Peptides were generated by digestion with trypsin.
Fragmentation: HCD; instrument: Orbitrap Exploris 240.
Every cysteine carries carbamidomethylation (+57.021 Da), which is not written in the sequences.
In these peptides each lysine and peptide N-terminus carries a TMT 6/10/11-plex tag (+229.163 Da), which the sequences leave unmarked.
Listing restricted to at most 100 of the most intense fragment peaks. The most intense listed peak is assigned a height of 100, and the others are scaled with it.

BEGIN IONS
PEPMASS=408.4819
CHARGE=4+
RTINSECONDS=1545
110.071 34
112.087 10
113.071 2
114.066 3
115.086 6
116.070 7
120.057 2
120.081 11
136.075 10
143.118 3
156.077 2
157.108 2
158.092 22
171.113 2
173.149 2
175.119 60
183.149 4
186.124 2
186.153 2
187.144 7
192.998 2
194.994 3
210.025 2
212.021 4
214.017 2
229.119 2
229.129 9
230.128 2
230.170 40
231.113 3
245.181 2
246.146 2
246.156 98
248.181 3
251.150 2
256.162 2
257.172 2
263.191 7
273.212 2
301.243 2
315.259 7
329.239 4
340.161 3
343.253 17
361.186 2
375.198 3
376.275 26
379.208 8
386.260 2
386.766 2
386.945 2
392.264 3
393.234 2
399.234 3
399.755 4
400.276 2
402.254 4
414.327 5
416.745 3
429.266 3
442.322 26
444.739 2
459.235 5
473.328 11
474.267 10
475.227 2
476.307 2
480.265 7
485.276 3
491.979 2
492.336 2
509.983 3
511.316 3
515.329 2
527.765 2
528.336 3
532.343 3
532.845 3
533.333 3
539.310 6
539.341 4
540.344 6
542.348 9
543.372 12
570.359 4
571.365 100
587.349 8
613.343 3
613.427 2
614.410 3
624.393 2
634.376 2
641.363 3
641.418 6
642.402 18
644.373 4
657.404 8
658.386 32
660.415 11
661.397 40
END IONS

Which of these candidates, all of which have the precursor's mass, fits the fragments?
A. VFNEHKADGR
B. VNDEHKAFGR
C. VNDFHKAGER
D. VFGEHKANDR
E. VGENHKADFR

Answer D: VFGEHKANDR. Count of matched b and y ions: 3 for A, 3 for B, 3 for C, 7 for D and 3 for E.

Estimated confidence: secure, 99%
Annotated peaks:
110.071 Imm-H
112.087 Imm-R-NH3
120.081 Imm-F
157.108 y1-H2O
158.092 y1-NH3
175.119 y1
230.170 intact tag
301.243 a1
329.239 b1
416.745 y5 2+
475.227 y4
476.307 b2
485.276 y6 2+
533.333 b3